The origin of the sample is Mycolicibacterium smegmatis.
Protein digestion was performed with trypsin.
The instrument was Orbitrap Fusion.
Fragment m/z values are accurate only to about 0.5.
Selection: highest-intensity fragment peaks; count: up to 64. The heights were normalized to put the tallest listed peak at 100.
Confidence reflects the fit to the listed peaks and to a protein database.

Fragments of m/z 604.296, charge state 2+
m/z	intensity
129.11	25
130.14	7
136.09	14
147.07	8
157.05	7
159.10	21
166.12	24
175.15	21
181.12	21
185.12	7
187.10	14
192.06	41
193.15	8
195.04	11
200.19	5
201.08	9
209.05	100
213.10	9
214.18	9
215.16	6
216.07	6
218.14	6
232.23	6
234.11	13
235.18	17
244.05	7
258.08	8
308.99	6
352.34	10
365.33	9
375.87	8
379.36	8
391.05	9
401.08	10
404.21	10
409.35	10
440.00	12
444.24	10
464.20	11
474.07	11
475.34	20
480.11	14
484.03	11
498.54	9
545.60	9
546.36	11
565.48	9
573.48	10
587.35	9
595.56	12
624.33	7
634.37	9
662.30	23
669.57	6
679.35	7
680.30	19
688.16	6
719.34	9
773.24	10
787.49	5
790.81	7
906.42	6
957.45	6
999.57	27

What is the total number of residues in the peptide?
Residues: 12.

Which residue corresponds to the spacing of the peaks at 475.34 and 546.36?
The spacing comes out at 71.02. That corresponds to alanine (A), residue mass 71.04.

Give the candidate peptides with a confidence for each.
1. AHPDVAAAHGYV 0.99

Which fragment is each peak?
475.34 -> y4, 546.36 -> y5 +A, 787.49 -> y8 +VAA, 999.57 -> y10 +PD, 209.05 -> b2 +AH, 662.30 -> b7, 181.12 -> a2, 634.37 -> a7, 595.56 -> precursor-H2O(2+), 136.09 -> imm. Y

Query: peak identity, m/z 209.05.
Identity of m/z 209.05: b2 - the first 2 residues (AH), charge 1+.

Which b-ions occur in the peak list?
b2 and b7.

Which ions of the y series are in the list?
y4, y5, y8 and y10.